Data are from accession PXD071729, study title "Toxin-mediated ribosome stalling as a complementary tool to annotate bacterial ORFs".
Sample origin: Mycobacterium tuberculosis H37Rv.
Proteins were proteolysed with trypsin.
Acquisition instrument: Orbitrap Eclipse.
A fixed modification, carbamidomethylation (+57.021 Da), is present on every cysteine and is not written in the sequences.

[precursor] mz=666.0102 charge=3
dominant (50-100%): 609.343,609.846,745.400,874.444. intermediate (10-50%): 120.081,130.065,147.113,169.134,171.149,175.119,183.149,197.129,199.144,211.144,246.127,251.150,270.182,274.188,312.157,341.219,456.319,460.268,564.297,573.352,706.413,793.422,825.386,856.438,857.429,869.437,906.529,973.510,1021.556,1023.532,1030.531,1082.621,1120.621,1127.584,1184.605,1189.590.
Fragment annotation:
175.12 → y1
274.19 → y2
460.27 → y3
573.35 → y4
745.40 → y6
874.44 → y7
973.51 → y8
1030.53 → y9
1127.58 → y10
564.30 → y10^2
1184.61 → y11
199.14 → b2
270.18 → b3
869.44 → b10
856.44 → y7-H2O
171.15 → a2
Hits:
* VVAPDGTTAGPGVEGDLWVR (99%)
Molecular formula: C88H138N24O29 | Calculated monoisotopic mass: 1995.0062 Da | Error: +1.3 ppm | Cleavages seen: 12 of 19 | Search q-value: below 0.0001 | Species: Mycobacterium tuberculosis | Residues the ladder does not order: P4-A9, G15-D16
Apparently also in the isolation window: IPVDSIYSPVLK [z=2] - y1 147.11, b2 211.14, y4 456.32, y6 706.41, y8 906.53, y9 1021.56, y10 1120.62